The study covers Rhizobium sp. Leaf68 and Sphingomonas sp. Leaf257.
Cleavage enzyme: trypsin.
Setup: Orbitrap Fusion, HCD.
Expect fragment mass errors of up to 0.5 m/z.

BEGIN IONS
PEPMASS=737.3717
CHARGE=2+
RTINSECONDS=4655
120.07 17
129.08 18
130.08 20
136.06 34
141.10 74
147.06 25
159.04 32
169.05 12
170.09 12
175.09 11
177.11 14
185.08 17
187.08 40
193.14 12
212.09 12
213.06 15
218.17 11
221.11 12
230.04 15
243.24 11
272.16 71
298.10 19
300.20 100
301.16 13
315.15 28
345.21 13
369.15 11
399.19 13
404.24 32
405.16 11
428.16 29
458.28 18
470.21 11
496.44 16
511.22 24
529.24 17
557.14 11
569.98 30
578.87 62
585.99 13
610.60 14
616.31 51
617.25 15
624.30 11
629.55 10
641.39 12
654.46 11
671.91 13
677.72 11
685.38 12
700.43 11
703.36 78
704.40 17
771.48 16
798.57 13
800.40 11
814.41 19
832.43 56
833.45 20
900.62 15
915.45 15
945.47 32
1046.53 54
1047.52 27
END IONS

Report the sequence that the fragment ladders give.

Precursor m/z 737.3717, charge 2+, neutral mass 1472.729 Da.

Series: y; read from: C-terminus; start: water plus a proton (19.018):
y1 147.06: +128.04 = K/Q
y2 218.17: +71.11 = A
y3 404.24: +186.07 = W
y5 616.31: +212.07 = a gap (could be D + P, or L/I + V, in either order)
y6 703.36: +87.05 = S
y7 832.43: +129.07 = E
y8 945.47: +113.04 = L/I
y9 1046.53: +101.06 = T
From the end of the y ladder to the whole peptide (MH+): 427.21 = a gap (residues unknown)

The b ladder begins at 1.007 (a proton) and is read from the N-terminus:
b2 300.20: +299.19 = a gap (could be L/I + W, in either order)
b3 428.16: +127.96 = K/Q
b4 529.24: +101.08 = T
b6 771.48: +242.24 = a gap (could be E + L/I, or K/Q + N, in either order)

From these steps alone: [gap 299.19](K/Q)TLES[gap 212.07]WA(K/Q). L stands for leucine or isoleucine, which have the same mass.

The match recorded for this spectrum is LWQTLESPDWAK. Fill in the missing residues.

LW weighs 299.163, for the gap of 299.19.
PD weighs 212.080, for the gap of 212.07.
Whole peptide: calculated 1472.730 Da, measured 1472.729.

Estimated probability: 99%
Annotated peaks:
y1 147.06
y2 218.17
y3 404.24
y5 616.31
y6 703.36
y7 832.43
y8 945.47
y9 1046.53
b2 300.20
b3 428.16
b4 529.24
b6 771.48
y1-H2O 129.08
y1-NH3 130.08
y6-H2O 685.38
y7-H2O 814.41
b4-H2O 511.22
b5-H2O 624.30
a2 272.16
imm. W 159.04
y3 isotope 405.16
y5 isotope 617.25
y6 isotope 704.40
y7 isotope 833.45
y9 isotope 1047.52